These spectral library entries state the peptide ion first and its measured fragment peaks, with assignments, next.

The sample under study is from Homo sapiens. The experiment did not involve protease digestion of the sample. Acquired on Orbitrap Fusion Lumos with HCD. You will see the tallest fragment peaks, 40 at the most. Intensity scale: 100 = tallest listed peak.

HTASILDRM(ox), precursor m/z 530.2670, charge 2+
(110.071,58) (H immonium)
(129.102,19)
(166.098,5)
(187.108,7)
(195.088,10)
(201.124,6) (int(SI))
(209.103,8)
(211.119,8) (a2)
(238.119,5)
(239.114,45) (b2)
(322.155,9) (y2)
(382.743,7)
(413.196,8)
(415.759,7)
(425.287,5)
(430.280,5)
(439.285,13)
(447.743,7) (b8^2)
(489.262,53)
(498.268,29) (precursor-64^2)
(512.256,11)
(520.810,19)
(521.262,100) (precursor-18^2)
(550.265,6) (y4)
(573.373,10)
(583.806,11)
(591.293,7)
(676.345,5)
(686.383,9) (y6-64)
(702.415,16)
(750.382,16) (y6)
(757.421,36) (y7-64)
(803.409,7) (y7-18)
(821.420,50) (y7)
(830.512,6)
(858.469,31) (y8-64)
(868.453,14)
(904.461,7) (y8-18)
(922.468,42) (y8)
(932.452,14)
Confidence: 0.99

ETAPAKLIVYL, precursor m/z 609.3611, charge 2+
(120.081,10)
(129.102,9)
(132.102,19) (y1)
(136.076,100) (Y immonium)
(173.128,14)
(181.097,7)
(184.073,13)
(195.076,9)
(213.087,24) (b2-18)
(231.097,8) (b2)
(235.144,9) (int(VY-28))
(238.119,8)
(239.095,9)
(252.134,7) (int(TAP-18))
(263.139,9) (int(VY))
(270.145,7) (int(TAP))
(284.124,15) (b3-18)
(295.165,61) (y2)
(297.192,15) (int(PAK))
(299.062,11)
(336.256,14)
(355.070,64)
(407.228,8)
(410.275,8) (y7^2)
(415.036,7)
(452.213,8) (b5-18)
(454.338,9) (int(KLIV))
(478.268,10)
(523.360,27) (int(PAKLI))
(592.407,19)
(622.428,68) (int(PAKLIV))
(693.393,15) (b7-18)
(693.466,24)
(711.405,7) (b7)
(785.488,16)
(806.477,19) (b8-18)
(824.485,18) (b8)
(905.547,12) (b9-18)
(916.586,16) (y8)
(923.556,25) (b9)
Confidence: 0.99

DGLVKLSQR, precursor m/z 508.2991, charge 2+
(120.081,2)
(129.102,16)
(136.076,3)
(173.056,4) (b2)
(175.119,8) (y1)
(180.102,2)
(189.087,3)
(228.171,7) (int(VK))
(258.145,12) (a3)
(286.140,61) (b3)
(307.684,3) (y5-17^2)
(316.198,13) (y5^2)
(357.214,3) (b7^2)
(365.732,24) (y6^2)
(376.571,5)
(376.906,3)
(385.208,9) (b4)
(390.210,24) (y3)
(422.274,9) (y7^2)
(436.717,7)
(450.785,47) (y8^2)
(452.164,2)
(467.702,3)
(476.706,5)
(477.327,3)
(499.294,11) (precursor-18^2)
(499.702,3)
(499.788,13) (precursor-17^2)
(503.294,63) (y4)
(608.375,2) (b6-18)
(614.362,4) (y5-17)
(626.387,6) (b6)
(628.305,6)
(631.389,100) (y5)
(673.450,7)
(713.427,4)
(730.458,54) (y6)
(754.355,3)
(775.372,5)
(843.539,2) (y7)
Confidence: 0.99

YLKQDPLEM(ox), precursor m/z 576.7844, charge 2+
(120.081,5)
(123.117,13)
(129.102,19)
(136.076,17) (Y immonium)
(166.053,18) (y1)
(166.159,5)
(201.123,7)
(202.107,7)
(211.021,5)
(213.087,5)
(231.098,4) (y2-64)
(249.160,12) (a2)
(259.075,5)
(277.085,12) (y2-18)
(284.186,30)
(285.183,7)
(295.096,6) (y2)
(334.727,7)
(355.070,6)
(375.767,100)
(384.735,12)
(456.301,4)
(476.317,93)
(485.287,16)
(505.233,8) (y4)
(544.824,6)
(567.363,14)
(585.375,19)
(648.335,10) (b5)
(711.368,6)
(768.465,22)
(823.439,6)
(858.479,5) (b7)
(859.471,4)
(868.553,13)
(876.411,12) (y7)
(911.596,8)
(968.569,57)
(987.520,7) (b8)
(989.505,4) (y8)
Confidence: 0.99

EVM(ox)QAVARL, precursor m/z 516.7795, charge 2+
(110.071,21)
(120.081,45)
(129.102,62)
(136.076,72)
(175.119,27)
(183.112,23)
(191.118,56)
(201.123,62) (a2)
(219.113,24)
(276.101,20)
(288.203,32) (y2)
(292.129,24)
(358.143,68) (b3-18)
(359.241,62) (y3)
(370.724,18) (y7-64^2)
(384.651,24)
(385.205,37)
(402.723,42) (y7^2)
(408.230,36)
(425.262,36)
(452.280,48)
(458.309,71) (y4)
(467.262,22)
(471.192,47)
(475.223,20)
(475.729,20)
(475.772,19)
(476.317,25)
(486.200,59) (b4-18)
(507.795,36)
(524.332,50)
(529.346,81) (y5)
(533.267,36)
(557.240,20) (b5-18)
(640.378,28) (y6-17)
(652.390,64)
(657.405,100) (y6)
(740.446,26) (y7-64)
(804.442,49) (y7)
(815.453,100)
Confidence: 0.99

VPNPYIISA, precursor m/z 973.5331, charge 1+
(136.076,11) (Y immonium)
(169.134,12) (a2)
(197.128,12) (b2)
(212.103,53)
(233.128,15)
(261.123,70)
(309.155,12) (int(PNP))
(311.171,46) (b3)
(339.166,32)
(346.212,10)
(358.140,9)
(374.207,100) (int(PYI))
(375.166,26) (int(NPY))
(391.197,13) (b4-17)
(408.224,14) (b4)
(443.228,7)
(444.224,17)
(455.192,23)
(459.296,12)
(471.224,10)
(472.219,55) (int(PNPY))
(473.276,19)
(486.234,16)
(487.292,24) (int(PYII))
(488.251,12) (int(NPYI))
(543.292,60) (a5)
(554.261,15) (b5-17)
(557.308,15)
(568.276,26)
(571.287,69) (b5)
(574.323,8) (int(PYIIS))
(585.303,52) (int(PNPYI))
(639.349,10)
(656.376,54) (a6)
(663.370,19) (y6)
(667.345,13) (b6-17)
(684.371,62) (b6)
(698.387,20) (int(PNPYII))
(769.460,10) (a7)
(797.455,18) (b7)
Confidence: 0.99